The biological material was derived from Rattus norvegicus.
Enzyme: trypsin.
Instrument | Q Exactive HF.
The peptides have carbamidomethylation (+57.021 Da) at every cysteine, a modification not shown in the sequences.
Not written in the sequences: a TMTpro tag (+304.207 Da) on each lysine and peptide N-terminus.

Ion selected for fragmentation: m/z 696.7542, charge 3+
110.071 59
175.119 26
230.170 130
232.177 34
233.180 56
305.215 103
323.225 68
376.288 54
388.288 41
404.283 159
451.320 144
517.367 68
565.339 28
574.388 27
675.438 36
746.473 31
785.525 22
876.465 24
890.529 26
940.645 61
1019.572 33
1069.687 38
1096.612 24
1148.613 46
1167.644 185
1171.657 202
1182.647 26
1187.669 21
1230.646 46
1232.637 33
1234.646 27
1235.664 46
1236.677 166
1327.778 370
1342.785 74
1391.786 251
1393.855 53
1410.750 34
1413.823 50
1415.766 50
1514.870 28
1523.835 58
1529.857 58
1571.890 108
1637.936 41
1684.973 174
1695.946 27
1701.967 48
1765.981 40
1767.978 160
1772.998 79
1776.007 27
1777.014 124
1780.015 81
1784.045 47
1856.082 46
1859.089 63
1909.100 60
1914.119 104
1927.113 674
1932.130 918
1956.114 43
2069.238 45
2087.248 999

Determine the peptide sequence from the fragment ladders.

The neutral mass calculated from the precursor m/z 696.7542 and charge 3+ is 2087.241 Da.

Beginning at water plus a proton (19.018), read the y ions from the C-terminus:
y1 451.320: +432.302 = K(+304.21)
y3 940.645: +489.325 = perhaps G + K(+304.21) (order unknown)
y4 1069.687: +129.042 = E
y 1342.785: +273.098 = perhaps C(+57.02) + L/I, or S + W (order unknown)
y 1413.823: +71.038 = A
y 1514.870: +101.047 = T
y 1571.890: +57.020 = G
y 1684.973: +113.083 = L/I
The last y ion falls 403.28 short of MH+, which corresponds to V with the terminal +304.21

Here is the b series, read from the N-terminus and starting from a proton (1.007):
b1 404.283: +403.276 = V with the terminal +304.21
b2 517.367: +113.084 = L/I
b3 574.388: +57.021 = G
b4 675.438: +101.050 = T
b5 746.473: +71.035 = A
b7 890.529: +144.056 = perhaps G + S (order unknown)
b8 1019.572: +129.043 = E
b9 1148.613: +129.041 = E
b11 1637.936: +489.323 = perhaps G + K(+304.21) (order unknown)
From the final b ion to the full peptide (MH+, water subtracted): 432.30 = K(+304.21)

These singly charged ions give only part of the sequence: VLGTA{144.056}EE{489.323}K. Any L could be I.

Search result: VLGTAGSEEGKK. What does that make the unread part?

144.056 = GS (calculated 144.053)
489.323 = GK[TMTpro] (calculated 489.324)
Peptide mass: 2087.241 Da (calculated).

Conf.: 99%
Identified fragments:
tag ion	305.215
a1	376.288
b1	404.283
y1	451.320
b2	517.367
b3	574.388
b4	675.438
b5	746.473
b7	890.529
y3	940.645
b8	1019.572
y4	1069.687
b9	1148.613
y7	1342.785
y8	1413.823
y9	1514.870
y10	1571.890
b11	1637.936
y11	1684.973